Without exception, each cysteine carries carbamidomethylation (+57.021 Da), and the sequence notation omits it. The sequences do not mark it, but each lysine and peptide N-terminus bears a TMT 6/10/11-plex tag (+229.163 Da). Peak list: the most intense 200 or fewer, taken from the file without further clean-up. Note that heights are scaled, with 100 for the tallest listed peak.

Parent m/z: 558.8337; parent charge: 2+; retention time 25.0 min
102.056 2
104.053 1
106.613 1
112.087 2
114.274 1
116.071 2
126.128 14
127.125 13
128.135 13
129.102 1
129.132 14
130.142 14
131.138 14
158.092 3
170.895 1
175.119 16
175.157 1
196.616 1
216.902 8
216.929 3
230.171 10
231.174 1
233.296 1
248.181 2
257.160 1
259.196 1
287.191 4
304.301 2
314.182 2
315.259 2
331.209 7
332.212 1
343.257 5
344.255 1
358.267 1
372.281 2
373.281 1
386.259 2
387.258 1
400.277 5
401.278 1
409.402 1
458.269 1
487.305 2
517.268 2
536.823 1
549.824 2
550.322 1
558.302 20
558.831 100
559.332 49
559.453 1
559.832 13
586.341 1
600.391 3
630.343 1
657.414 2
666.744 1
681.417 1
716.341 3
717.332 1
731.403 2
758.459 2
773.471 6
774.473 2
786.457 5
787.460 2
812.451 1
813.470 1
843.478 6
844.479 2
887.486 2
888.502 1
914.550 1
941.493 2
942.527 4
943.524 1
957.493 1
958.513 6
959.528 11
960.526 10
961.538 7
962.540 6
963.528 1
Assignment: GVTIGEGVR (firm)
Modifications: only the fixed ones | Formula: C45[13C]4H86N13[15N]O15 | Theoretical neutral mass: 1115.6502 Da | Error: +2.4 ppm | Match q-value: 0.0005 | Measured neutral mass: 1115.653 Da
Matched peaks: y1 +R at 175.12 | y3 +GV at 331.21 | y5 +GE at 517.27 | y7 +TI at 731.40 | b1 +G at 287.19 | b2 +V at 386.26 | b3 +T at 487.31 | b4 +I at 600.39 | b5 +G at 657.41 | b6 +E at 786.46 | b7 +G at 843.48 | b8 +V at 942.53 | y1-NH3 at 158.09 | y2-NH3 at 257.16 | y3-NH3 at 314.18 | y8-H2O at 812.45 | a1 at 259.20 | a2 at 358.27 | a6 at 758.46 | a8 at 914.55 | precursor-H2O 2+ at 549.82 | precursor 2+ at 558.83 | imm E at 102.06 | imm R-NH3 at 112.09 | whole tag at 230.17 | tag reporter at 126.13 | tag reporter at 127.13 | tag reporter at 128.14 | tag reporter at 129.13 | tag reporter at 130.14 | tag reporter at 131.14 | whole tag M+1 at 231.17 | y3 M+1 at 332.21 | b2 M+1 at 387.26 | precursor-H2O 2+ M+1 at 550.32 | precursor 2+ M+1 at 559.33 | precursor 2+ M+2 at 559.83 | b6 M+1 at 787.46 | b7 M+1 at 844.48 | b8 M+1 at 943.52

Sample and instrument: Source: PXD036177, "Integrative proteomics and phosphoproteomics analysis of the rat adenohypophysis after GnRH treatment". This sample is of Rattus norvegicus origin. The sample: material: adenohypophysis; multiplexed conditions: negative control and GnRH (gonadorelin) treated. The proteins were cleaved with trypsin. Instrument: Q Exactive HF; fragmentation: HCD.